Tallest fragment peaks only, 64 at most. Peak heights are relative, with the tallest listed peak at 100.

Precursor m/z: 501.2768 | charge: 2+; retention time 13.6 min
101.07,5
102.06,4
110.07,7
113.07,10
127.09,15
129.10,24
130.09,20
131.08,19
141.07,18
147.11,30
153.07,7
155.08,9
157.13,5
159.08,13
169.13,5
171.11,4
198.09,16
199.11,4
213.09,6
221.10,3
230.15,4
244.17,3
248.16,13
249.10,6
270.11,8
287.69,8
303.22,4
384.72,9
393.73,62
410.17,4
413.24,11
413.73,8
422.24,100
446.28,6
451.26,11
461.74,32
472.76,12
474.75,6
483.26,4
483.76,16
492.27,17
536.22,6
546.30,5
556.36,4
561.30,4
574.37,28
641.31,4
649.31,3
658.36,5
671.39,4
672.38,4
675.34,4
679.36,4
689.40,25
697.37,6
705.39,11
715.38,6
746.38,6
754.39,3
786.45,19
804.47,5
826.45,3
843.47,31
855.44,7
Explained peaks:
y1+ +K 147.11
y2+ +T 248.16
y5+ +GRI 574.37
y5++ 287.69
y6+ +D 689.40
y7+ +P 786.45
y7++ 393.73
y8+ +G 843.47
y8++ 422.24
y9++ +T 472.76
b2+ +GT 159.08
b7+ 641.31
b8+ +I 754.39
b9+ +T 855.44
y1-H2O+ 129.10
y1-NH3+ 130.09
y2-H2O+ 230.15
y5-H2O+ 556.36
y6-H2O+ 671.39
y6-NH3+ 672.38
y7-H2O++ 384.72
y8-NH3+ 826.45
y8-H2O++ 413.24
b2-H2O+ 141.07
b3-H2O+ 198.09
b5-H2O+ 410.17
a2+ 131.08
precursor-H2O++ 492.27
int. GP-CO 127.09
int. GP 155.08
int. PD 213.09
int. GPD 270.11
Matches:
1. GTGPDGRITK | very strong
Theoretical neutral mass: 1000.5302 Da
Precursor error: +8.9 ppm
Share of listed intensity explained: 72%
Measured neutral mass: 1000.539 Da
Order taken from the database: G6-R7

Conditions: The biological material was derived from Homo sapiens. Recorded for this sample: method: Q Exactive, LC-MS/MS. Protease for the digest: trypsin. Fragmentation method: HCD.